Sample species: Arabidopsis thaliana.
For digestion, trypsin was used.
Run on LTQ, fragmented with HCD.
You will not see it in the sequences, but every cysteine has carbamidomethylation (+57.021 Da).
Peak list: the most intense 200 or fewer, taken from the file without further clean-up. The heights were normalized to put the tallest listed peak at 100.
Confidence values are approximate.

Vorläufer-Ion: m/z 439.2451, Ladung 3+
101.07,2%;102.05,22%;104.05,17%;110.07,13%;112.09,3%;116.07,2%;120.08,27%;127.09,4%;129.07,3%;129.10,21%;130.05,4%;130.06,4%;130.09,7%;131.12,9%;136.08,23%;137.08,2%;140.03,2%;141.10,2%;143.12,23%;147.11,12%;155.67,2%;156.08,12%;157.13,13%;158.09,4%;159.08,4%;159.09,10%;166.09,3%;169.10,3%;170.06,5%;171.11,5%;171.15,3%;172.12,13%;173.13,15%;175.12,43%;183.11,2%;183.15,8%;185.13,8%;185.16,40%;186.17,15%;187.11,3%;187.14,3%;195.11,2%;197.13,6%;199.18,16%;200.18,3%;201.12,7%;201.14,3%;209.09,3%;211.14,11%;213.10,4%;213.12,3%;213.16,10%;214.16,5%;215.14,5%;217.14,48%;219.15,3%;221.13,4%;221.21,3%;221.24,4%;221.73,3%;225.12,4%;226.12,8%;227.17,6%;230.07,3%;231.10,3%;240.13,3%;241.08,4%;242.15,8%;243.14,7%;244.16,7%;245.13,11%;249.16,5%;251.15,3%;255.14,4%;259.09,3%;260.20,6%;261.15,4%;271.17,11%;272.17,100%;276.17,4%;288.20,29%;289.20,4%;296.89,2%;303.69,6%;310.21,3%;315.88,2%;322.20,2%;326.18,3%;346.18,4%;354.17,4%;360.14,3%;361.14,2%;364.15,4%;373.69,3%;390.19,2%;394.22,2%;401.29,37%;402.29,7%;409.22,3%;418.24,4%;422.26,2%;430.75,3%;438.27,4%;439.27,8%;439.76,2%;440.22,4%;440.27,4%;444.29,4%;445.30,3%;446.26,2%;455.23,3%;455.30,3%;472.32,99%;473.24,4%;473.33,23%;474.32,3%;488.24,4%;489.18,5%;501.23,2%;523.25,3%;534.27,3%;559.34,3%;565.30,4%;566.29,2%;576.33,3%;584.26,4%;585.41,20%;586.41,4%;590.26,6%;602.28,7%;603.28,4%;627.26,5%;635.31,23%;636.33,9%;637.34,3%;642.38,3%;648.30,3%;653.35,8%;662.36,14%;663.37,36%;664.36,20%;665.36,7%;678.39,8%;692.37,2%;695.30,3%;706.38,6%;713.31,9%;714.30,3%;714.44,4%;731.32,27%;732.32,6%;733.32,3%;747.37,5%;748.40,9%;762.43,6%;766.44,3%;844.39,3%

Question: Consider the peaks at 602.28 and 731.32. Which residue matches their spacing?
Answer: Measured gap 129.04 versus residue mass 129.04: a match to glutamate (E).

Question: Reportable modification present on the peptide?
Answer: No, none to report.

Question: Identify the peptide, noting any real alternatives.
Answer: NKTEEEIALLR (confident)

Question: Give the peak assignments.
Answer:
175.12  y(1)
288.20  y(2)
401.29  y(3)
472.32  y(4)
585.41  y(5)
243.14  b(2)
602.28  b(5)
731.32  b(6)
158.09  y(1)-NH3
271.17  y(2)-NH3
455.30  y(4)-NH3
226.12  b(2)-NH3
326.18  b(3)-H2O
455.23  b(4)-H2O
713.31  b(6)-H2O
360.14  internal-TEE
489.18  internal-TEEE
102.05  imm. E
112.09  imm. R-NH3
289.20  y(2) 13C
402.29  y(3) 13C
473.33  y(4) 13C
474.32  y(4) 13C2
586.41  y(5) 13C
603.28  b(5) 13C
732.32  b(6) 13C
733.32  b(6) 13C2

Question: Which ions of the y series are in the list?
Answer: y1, y2, y3, y4 and y5.

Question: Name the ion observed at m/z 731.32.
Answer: The identity of the m/z 731.32 peak is b(6): the first 6 residues (NKTEEE), charge 1+.